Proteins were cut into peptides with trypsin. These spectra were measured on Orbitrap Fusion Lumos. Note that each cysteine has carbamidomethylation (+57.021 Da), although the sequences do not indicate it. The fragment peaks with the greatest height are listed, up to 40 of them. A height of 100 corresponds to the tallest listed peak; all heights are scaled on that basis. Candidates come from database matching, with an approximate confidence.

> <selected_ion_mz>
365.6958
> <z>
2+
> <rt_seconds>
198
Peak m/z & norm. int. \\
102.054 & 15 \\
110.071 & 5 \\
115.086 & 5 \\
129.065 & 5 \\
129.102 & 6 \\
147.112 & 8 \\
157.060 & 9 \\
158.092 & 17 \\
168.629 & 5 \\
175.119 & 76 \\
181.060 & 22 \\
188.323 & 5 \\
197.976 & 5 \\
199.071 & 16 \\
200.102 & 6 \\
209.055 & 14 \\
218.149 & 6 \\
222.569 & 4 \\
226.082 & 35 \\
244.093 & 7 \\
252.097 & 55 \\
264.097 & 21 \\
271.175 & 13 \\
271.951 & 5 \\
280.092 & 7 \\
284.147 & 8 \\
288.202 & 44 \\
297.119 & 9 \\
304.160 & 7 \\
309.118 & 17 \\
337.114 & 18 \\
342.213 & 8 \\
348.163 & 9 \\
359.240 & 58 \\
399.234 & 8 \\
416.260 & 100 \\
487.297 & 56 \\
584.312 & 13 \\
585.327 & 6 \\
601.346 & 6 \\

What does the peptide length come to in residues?
Residues: 7.

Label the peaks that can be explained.
102.054  a1
129.065  int AG
158.092  y1-NH3
175.119  y1
200.102  int AGA
226.082  b2-H2O
244.093  b2
271.175  y2-NH3
288.202  y2
297.119  b3-H2O
342.213  y3-NH3
359.240  y3
399.234  y4-NH3
416.260  y4
487.297  y5
584.312  y6-NH3
601.346  y6

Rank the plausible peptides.
ENAGALR - near certain

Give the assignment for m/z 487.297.
m/z 487.297 represents y5, namely the last 5 residues (AGALR), charge 1+.